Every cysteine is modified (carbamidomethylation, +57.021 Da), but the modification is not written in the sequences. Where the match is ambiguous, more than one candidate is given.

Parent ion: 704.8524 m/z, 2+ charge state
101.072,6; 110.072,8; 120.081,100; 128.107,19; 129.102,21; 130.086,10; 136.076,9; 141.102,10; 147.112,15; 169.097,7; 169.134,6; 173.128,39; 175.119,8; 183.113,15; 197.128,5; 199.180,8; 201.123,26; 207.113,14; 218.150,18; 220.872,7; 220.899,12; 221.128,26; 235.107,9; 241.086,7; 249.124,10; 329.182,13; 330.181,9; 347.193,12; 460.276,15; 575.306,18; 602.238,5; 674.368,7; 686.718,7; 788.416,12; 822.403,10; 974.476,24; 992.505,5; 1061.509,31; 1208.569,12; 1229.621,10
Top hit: VTFSGENVDIEAK - 99%
Molecular formula: C61H97N15O23
Calculated mass: 1407.6882 Da
Error: +1.5 ppm
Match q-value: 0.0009
Source protein: Single-stranded nucleic acid-binding protein (SBP1, P10080)
Location: 241-253
Taxon: Saccharomyces cerevisiae
Observed mass: 1407.690 Da
Cleavage: one end was not made by the enzyme
Stretches of unproven order: V1-T2, G5-E6
Annotated peaks: 147.112 (y1); 218.150 (y2); 347.193 (y3); 460.276 (y4); 575.306 (y5); 674.368 (y6); 788.416 (y7); 974.476 (y9); 1061.509 (y10); 1208.569 (y11); 201.123 (b2); 129.102 (y1-H2O); 130.086 (y1-NH3); 329.182 (y3-H2O); 183.113 (b2-H2O); 330.181 (b3-H2O); 173.128 (a2); 207.113 (internal-FS-CO); 221.128 (internal-TF-CO); 235.107 (internal-FS); 249.124 (internal-TF); 120.081 (immonium F)

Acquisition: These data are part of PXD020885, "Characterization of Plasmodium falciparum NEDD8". Species: Saccharomyces cerevisiae. Sample details: strain: BY4741; material: anti-HA immunoprecipitate of cell lysate; genotype: rub1 deletion expressing HA-tagged P. falciparum NEDD8; treatment: anti-HA immunoprecipitation; medium: YPD; extract: in-gel tryptic digest. Protein cleavage by trypsin. Setup: Q Exactive HF, HCD.